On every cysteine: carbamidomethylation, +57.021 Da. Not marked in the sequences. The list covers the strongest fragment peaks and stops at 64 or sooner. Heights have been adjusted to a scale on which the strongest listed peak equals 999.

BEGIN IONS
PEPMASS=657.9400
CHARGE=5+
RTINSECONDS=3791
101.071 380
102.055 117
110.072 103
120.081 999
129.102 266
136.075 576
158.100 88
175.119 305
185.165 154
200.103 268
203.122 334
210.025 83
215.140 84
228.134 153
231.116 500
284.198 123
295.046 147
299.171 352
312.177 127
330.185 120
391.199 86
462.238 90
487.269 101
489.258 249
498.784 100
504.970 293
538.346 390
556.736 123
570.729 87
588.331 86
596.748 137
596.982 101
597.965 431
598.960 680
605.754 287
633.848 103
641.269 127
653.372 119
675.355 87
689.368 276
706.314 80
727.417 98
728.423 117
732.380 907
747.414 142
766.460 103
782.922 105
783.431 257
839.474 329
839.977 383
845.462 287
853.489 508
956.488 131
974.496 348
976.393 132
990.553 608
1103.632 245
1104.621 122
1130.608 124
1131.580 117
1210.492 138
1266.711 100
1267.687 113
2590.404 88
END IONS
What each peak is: y1 = 175.119, y2 = 312.177, y4 = 538.346, y5 = 653.372, y6 = 766.460, y7 = 853.489, y8 = 990.553, y9 = 1103.632, y10 = 1266.711, y10(2+) = 633.848, y12(2+) = 747.414, y13(2+) = 782.922, y14(2+) = 839.474, y25(3+) = 974.496, b8 = 976.393, b10 = 1210.492, b10(2+) = 605.754, b11(2+) = 641.269, y8-17(2+) = 487.269, y11-17(2+) = 689.368, b10-18(2+) = 596.748, internal AQ = 200.103, internal QV = 228.134, internal VLA = 284.198, internal AQV = 299.171, internal VQY = 391.199, immonium Q = 101.071, immonium E = 102.055, immonium H = 110.072, immonium F = 120.081, immonium Y = 136.075, y14(2+) 13C = 839.977
Assignment: FSEPHACFYAAQVVLAVQYLHSLDLIHR isolated at M+1 (prob. 90%)
Chemical formula: C152H226N40O40S | Calculated monoisotopic mass: 3283.6601 Da | Explained intensity: 56% | Cleavages seen: 16 of 27 | Observed mass: 3284.664 Da (M+1 peak)

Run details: The sample derives from Homo sapiens. Experimental condition: material: ejaculated spermatozoa. Protease used: trypsin. The peptide ions were fragmented by HCD.